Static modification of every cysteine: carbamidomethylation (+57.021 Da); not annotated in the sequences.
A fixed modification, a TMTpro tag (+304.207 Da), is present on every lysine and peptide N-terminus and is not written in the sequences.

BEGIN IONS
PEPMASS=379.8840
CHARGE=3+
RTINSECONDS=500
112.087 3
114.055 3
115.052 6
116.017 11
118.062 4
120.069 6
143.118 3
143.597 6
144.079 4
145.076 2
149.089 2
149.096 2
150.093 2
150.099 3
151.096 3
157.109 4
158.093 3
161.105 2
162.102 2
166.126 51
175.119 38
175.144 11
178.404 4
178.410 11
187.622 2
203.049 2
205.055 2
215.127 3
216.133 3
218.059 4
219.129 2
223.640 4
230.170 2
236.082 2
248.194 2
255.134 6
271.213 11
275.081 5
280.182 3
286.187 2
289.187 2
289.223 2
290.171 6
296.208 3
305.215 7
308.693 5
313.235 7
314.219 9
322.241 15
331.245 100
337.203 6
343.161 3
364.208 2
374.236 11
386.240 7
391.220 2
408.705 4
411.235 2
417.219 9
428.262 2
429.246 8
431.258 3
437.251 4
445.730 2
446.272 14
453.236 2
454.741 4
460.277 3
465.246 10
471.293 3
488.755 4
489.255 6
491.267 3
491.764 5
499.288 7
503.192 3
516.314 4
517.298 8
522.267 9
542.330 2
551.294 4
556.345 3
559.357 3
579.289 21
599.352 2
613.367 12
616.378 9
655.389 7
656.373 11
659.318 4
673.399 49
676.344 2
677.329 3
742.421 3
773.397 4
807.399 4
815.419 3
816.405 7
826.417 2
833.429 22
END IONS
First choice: CNLALSR
Certainty: favoured
Ion assignments: 175.119: y1 | 446.272: y4 | 223.640: y4^2 | 559.357: y5 | 280.182: y5^2 | 673.399: y6 | 337.203: y6^2 | 465.246: b1 | 579.289: b2 | 157.109: y1-18 | 158.093: y1-17 | 428.262: y4-18 | 429.246: y4-17 | 215.127: y4-17^2 | 542.330: y5-17 | 655.389: y6-18 | 656.373: y6-17 | 437.251: a1 | 551.294: a2 | 112.087: imm. R-17 | 305.215: tag ion

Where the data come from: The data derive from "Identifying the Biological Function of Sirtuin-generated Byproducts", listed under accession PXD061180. The sample derives from Homo sapiens. The sample: strain: HCT116; material: cell lysate; extract: soluble fraction after 48-58 °C heat gradient; multiplexed treatments: water control, O-acetyl-ADP-ribose, ADP-ribose, nicotinamide, NAD, AMP (1 mM each). Digestion of the proteins employed trypsin. The instrument was Orbitrap Fusion Lumos, and the fragmentation method was HCD.